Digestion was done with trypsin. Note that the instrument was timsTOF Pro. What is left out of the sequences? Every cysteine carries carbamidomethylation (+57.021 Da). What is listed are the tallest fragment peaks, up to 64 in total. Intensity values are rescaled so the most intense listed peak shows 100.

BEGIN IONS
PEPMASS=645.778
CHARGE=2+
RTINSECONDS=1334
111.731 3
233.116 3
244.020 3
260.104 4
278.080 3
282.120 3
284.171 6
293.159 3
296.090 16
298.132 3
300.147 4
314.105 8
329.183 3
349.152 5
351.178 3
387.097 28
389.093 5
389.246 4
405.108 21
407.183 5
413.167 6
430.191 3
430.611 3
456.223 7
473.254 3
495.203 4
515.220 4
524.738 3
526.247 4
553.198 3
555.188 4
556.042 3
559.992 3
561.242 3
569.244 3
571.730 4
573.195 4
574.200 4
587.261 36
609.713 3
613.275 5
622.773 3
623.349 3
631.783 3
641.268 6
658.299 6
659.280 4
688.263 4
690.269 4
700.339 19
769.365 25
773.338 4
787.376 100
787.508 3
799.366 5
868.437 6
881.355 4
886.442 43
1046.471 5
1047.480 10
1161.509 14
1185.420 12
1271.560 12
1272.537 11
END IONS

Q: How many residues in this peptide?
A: It has 11 residues.

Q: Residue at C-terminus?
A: K (lysine).

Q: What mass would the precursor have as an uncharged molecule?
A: Evaluating 2 × (m/z − 1.00728) gives 1289.541 Da.

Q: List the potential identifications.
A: EDCVSLMDGHK
Chance of being right: 0.99
Other candidates: none found

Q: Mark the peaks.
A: 284.171: y2; 456.223: y4; 587.261: y5; 700.339: y6; 787.376: y7; 886.442: y8; 1046.471: y9; 1161.509: y10; 405.108: b3; 569.244: y5-H2O; 769.365: y7-H2O; 868.437: y8-H2O; 515.220: y9-NH3++; 387.097: b3-H2O; 573.195: b5-H2O; 260.104: int CV

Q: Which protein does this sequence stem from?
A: Angiotensinogen (agt, A0A8D0DFR4, Sander lucioperca), residues 151 to 161.

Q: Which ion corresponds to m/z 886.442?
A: m/z 886.442 is y8: the last 8 residues (VSLMDGHK), charge 1+.